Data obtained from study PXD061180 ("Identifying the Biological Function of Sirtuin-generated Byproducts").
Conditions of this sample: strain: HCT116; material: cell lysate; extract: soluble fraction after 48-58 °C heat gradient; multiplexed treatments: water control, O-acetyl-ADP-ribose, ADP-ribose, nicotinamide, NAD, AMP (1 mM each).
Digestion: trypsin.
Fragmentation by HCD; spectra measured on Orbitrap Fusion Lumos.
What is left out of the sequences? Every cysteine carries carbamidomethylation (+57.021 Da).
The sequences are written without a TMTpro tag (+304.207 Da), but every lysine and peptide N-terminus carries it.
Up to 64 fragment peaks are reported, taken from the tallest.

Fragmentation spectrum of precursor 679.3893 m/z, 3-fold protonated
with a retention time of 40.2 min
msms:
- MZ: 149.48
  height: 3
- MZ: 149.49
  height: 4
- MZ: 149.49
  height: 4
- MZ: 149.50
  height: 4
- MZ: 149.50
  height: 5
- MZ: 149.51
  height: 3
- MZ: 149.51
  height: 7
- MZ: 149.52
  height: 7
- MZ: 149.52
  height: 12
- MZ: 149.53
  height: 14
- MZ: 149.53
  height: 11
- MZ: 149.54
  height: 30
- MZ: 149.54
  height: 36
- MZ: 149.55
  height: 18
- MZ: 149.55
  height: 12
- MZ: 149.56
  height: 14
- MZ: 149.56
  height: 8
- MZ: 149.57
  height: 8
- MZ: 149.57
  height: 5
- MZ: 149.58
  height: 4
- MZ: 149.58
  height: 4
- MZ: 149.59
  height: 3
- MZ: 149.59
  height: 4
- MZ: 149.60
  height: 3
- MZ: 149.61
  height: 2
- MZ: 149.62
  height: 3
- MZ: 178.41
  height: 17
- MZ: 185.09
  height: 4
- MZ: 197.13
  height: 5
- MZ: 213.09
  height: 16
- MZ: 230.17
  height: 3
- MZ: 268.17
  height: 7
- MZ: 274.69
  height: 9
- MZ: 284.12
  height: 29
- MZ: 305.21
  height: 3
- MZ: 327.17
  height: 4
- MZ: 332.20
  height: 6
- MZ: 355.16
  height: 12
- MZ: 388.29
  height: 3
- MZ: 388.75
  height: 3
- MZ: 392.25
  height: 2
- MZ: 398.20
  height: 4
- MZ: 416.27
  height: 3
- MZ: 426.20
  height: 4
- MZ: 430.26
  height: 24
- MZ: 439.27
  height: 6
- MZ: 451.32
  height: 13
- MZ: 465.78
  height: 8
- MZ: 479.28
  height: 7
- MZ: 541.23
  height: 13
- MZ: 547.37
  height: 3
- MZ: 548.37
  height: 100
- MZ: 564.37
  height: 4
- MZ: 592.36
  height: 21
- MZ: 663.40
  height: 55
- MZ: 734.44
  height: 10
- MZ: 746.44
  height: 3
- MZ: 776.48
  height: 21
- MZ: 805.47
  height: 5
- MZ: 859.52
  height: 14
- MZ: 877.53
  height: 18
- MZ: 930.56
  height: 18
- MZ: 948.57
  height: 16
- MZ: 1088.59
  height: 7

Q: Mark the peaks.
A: y1 = 451.32, y2 = 548.37, y2 2+ = 274.69, y3 2+ = 332.20, y4 = 734.44, y5 = 805.47, y8 = 1088.59, b1 = 392.25, b2 = 479.28, b3 = 592.36, b4 = 663.40, b5 = 776.48, b6 = 877.53, b7 = 948.57, b6-H2O = 859.52, b7-H2O = 930.56, a3 = 564.37, internal PD-CO = 185.09, internal PD = 213.09, internal APD = 284.12, internal APDA = 355.16, internal PDAAA = 426.20, internal PDAAAD = 541.23, whole tag = 305.21

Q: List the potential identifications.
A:
  SSIALTAPDAAADPK (confidence 0.99)

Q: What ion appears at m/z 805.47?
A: It is y5 at m/z 805.47: the last 5 residues (AADPK), charge 1+.

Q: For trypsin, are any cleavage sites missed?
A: None.

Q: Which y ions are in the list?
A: y1, y2, y3, y4, y5 and y8.

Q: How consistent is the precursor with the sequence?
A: Using the theoretical m/z of 679.3888, one obtains an error of +0.7 ppm.